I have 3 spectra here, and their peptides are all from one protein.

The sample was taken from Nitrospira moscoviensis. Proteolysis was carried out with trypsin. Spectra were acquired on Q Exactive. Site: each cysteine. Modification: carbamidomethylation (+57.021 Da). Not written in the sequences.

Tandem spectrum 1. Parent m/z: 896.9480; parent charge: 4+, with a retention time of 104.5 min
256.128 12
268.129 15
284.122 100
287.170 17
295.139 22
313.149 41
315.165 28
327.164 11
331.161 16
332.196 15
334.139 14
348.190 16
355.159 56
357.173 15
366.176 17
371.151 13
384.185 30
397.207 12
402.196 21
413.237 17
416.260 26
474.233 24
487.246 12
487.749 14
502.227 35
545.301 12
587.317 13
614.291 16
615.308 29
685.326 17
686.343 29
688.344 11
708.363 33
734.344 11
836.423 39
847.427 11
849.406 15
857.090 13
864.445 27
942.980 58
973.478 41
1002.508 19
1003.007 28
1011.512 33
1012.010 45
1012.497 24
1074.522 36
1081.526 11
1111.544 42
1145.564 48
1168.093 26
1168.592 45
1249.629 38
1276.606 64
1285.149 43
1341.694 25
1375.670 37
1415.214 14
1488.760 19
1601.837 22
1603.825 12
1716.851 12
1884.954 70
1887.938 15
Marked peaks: {"internal ASP": 256.128, "internal PAD": 284.122, "a4": 287.170, "b4": 315.165, "internal AASP": 327.164, "internal TAAS": 331.161, "internal AFL": 332.196, "internal DAF": 334.139, "internal LAY": 348.190, "internal PADA": 355.159, "b5-H2O": 384.185, "internal PADL": 397.207, "b5": 402.196, "internal ADLL": 413.237, "y4": 416.260, "y8++": 487.246, "y8++ iso1": 487.749, "internal PADAF": 502.227, "y5": 545.301, "internal PADAFL": 615.308, "y12++": 688.344, "y6": 708.363, "y7": 836.423, "y23+++": 857.090, "y17++": 942.980, "y8": 973.478, "y18-H2O++": 1002.508, "y18-NH3++": 1003.007, "y18++": 1011.512, "y18++ iso1": 1012.010, "y9": 1074.522, "y20++": 1111.544, "y10": 1145.564, "y21++": 1168.093, "y21++ iso1": 1168.592, "y22++": 1249.629, "y11": 1276.606, "y23++": 1285.149, "y24++": 1341.694, "y12": 1375.670, "y25++": 1415.214, "y13": 1488.760, "y14": 1601.837, "y15": 1716.851, "y17": 1884.954}
Candidates:
  ATAASPADAFLAYLAEHPADLLVMATHQYEGLAR	0.99

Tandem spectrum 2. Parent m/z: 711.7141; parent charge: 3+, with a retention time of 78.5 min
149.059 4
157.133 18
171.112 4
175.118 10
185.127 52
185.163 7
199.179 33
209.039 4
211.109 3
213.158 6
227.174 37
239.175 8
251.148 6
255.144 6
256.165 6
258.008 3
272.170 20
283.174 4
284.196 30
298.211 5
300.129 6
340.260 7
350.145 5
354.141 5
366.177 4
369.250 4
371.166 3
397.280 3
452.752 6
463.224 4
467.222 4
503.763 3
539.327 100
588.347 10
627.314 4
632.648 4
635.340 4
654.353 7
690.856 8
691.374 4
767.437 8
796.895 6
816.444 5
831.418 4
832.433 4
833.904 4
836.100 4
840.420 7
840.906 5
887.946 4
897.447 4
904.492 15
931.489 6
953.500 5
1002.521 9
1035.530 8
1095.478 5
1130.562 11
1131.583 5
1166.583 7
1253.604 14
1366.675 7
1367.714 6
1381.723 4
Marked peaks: {"a2": 157.133, "internal AV": 171.112, "y1": 175.118, "b2": 185.127, "internal VL-CO": 185.163, "internal VL": 213.158, "internal HI": 251.148, "y2-NH3": 255.144, "y2": 272.170, "b3": 284.196, "internal NGQ": 300.129, "internal HID": 366.177, "internal ANGQ": 371.166, "b4": 397.280, "y8++": 452.752, "internal HIDP": 463.224, "y5": 539.327, "y11++": 627.314, "y6": 654.353, "b8": 767.437, "y8": 904.492, "b18++": 931.489, "y9": 1035.530, "y10": 1166.583, "y11": 1253.604, "b13": 1366.675}
Candidates:
  LAVLANGQLSMMHIDPAVPR	0.99

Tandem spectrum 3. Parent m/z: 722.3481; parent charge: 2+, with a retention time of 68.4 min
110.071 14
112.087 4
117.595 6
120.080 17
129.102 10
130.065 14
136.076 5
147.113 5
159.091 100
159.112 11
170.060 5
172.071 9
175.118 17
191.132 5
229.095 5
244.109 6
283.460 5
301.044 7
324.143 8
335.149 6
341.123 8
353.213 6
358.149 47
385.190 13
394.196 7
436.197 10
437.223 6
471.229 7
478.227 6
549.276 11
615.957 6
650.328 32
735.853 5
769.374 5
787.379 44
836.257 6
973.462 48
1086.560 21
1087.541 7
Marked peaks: {"Imm-H": 110.071, "Imm-R-NH3": 112.087, "Imm-W": 159.091, "b2": 172.071, "y1": 175.118, "internal GW": 244.109, "internal WH": 324.143, "y2": 335.149, "b3-NH3": 341.123, "b3": 358.149, "y6-H2O++": 385.190, "y6++": 394.196, "y3": 436.197, "b4": 471.229, "y7-H2O++": 478.227, "y4": 549.276, "y5": 650.328, "y6-H2O": 769.374, "y6": 787.379, "y7": 973.462, "y8": 1086.560}
Candidates:
  NGWLWHTLTCR	0.99

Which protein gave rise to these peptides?
Putative Universal stress protein (NITMOv2_1043, A0A0K2G9E5).

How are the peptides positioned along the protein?
LAVLANGQLSMMHIDPAVPR (33-52), ATAASPADAFLAYLAEHPADLLVMATHQYEGLAR (92-125), NGWLWHTLTCR (217-227).

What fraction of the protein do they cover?
The sequence coverage is 65 of 281 residues, equal to 23%.